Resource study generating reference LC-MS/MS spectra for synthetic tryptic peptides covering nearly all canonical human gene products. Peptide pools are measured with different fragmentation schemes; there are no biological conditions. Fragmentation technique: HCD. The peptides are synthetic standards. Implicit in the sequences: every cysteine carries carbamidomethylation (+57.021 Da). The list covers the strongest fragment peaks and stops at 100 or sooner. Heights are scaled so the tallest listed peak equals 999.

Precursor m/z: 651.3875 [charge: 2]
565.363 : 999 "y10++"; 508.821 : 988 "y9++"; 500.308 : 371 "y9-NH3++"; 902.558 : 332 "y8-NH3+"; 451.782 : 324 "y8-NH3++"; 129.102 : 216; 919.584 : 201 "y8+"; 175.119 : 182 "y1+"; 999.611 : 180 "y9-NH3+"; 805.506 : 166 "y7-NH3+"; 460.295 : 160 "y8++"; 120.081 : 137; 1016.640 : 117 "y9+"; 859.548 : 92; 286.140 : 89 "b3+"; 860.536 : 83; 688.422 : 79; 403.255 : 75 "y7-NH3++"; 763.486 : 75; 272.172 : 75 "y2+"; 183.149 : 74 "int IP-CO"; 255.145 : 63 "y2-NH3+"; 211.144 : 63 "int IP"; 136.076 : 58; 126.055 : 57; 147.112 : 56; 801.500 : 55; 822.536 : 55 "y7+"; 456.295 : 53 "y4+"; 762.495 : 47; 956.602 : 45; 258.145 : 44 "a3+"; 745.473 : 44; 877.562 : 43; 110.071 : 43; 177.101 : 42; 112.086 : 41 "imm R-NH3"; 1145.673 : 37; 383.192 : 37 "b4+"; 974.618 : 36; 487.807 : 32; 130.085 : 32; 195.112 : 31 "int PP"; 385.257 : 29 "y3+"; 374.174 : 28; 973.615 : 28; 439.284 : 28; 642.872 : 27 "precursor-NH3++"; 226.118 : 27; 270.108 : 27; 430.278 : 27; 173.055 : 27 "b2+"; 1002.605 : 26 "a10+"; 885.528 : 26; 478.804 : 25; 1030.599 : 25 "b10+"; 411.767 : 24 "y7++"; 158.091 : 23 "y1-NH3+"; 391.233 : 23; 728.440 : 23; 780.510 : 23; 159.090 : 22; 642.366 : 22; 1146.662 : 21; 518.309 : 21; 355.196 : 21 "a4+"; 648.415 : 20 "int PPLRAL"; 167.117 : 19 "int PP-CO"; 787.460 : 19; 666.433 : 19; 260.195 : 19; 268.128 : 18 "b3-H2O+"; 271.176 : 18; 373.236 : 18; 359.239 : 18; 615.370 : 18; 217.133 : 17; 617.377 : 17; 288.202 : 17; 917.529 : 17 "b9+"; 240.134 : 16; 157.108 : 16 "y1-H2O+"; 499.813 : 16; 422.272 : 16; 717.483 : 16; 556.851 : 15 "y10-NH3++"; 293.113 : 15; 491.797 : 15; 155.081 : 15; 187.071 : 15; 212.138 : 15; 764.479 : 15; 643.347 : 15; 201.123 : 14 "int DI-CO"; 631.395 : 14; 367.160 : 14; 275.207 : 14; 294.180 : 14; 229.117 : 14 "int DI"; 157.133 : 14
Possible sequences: {"GDIPPPLRALPR": "almost certain"}
Formula: C59H100N18O15
Precursor error: -0.9 ppm
Matched intensity: 71%